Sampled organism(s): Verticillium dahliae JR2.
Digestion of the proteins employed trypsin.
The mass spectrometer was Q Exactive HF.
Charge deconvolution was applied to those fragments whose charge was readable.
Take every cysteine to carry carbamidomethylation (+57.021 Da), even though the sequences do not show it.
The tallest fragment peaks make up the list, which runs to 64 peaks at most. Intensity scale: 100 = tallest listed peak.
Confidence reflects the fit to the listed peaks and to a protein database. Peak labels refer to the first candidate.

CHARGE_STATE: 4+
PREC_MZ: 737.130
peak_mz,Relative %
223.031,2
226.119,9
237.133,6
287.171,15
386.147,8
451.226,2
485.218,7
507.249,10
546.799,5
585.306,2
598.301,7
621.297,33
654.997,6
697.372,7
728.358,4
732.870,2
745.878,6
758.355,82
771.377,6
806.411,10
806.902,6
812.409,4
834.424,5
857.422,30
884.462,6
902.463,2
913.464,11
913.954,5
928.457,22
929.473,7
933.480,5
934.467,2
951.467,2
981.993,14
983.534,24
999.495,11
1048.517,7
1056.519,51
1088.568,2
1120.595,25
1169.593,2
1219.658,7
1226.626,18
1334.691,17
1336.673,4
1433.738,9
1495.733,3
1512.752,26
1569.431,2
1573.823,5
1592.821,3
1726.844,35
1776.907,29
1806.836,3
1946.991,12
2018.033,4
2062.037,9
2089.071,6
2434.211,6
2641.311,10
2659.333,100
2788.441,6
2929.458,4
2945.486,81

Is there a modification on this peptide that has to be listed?
None.

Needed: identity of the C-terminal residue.
Arginine, symbol R.

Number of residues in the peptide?
Its length is 29 residues.

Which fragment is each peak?
y26 = 2659.333; y7 = 758.355; precursor = 2945.486; y11 = 1056.519; y18 = 1726.844; y6 = 621.297; y8 = 857.422; b17 = 1776.907; y16 = 1512.752; b10 = 1120.595; b9 = 983.534; y9 = 928.457; y13 = 1226.626; b12 = 1334.691; b3 = 287.171; y20++ = 981.993; b19 = 1946.991; y10 = 999.495; y19++ = 913.464; y17++ = 806.411; y5 = 507.249; y26-H2O = 2641.311; internal-PQ = 226.119; y21 = 2062.037; b13 = 1433.738; internal-PQC = 386.147; internal-PQCVIV = 697.372; internal-PQCV = 485.218; internal-PQCVI = 598.301; b11 = 1219.658; b8 = 884.462; b21 = 2089.071; internal-VH = 237.133; b7 = 771.377; y24 = 2434.211; y20+++ = 654.997; b15-H2O = 1573.823; y14-H2O = 1336.673; y15++ = 728.358; b20 = 2018.033; y16-NH3 = 1495.733; internal-VHVD = 451.226; y12 = 1169.593; precursor-NH3++++ = 732.870; y12++ = 585.306

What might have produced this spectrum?
TGKPQCVIVHVDVGTQGLGAAVHNSSTGR (99%)

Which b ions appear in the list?
b3, b7, b8, b9, b10, b11, b12, b13, b17, b19, b20 and b21.